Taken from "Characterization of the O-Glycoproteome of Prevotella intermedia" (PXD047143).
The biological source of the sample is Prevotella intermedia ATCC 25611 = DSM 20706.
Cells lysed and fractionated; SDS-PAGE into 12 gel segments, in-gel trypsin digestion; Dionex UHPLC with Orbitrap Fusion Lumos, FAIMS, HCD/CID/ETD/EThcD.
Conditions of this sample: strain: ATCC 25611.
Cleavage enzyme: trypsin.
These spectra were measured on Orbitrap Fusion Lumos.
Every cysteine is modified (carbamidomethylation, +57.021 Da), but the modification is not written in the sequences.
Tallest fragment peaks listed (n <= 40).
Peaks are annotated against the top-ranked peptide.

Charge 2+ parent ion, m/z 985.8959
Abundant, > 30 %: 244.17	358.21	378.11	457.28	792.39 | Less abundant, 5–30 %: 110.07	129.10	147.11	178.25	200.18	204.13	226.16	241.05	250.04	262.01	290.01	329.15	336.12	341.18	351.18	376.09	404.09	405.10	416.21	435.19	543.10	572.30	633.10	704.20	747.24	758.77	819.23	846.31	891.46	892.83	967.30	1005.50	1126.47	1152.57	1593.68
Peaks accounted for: 244.17 = y2, 358.21 = y3, 457.28 = y4, 792.39 = y7, 1152.57 = y10, 341.18 = y3-NH3, 351.18 = b3, 226.16 = y2-H2O, 572.30 = y5, 704.20 = b6, 110.07 = imm(H), 147.11 = y1, 1005.50 = y9, 819.23 = b7, 129.10 = y1-H2O, 891.46 = y8, 336.12 = int(GYD), 435.19 = int(VGYD), 329.15 = int(DVN)
Matches:
* VNHQDGDFNVGYDVNPK with an iron(III) ion in place of three protons (+52.911 Da) (unlocalised) (0.90)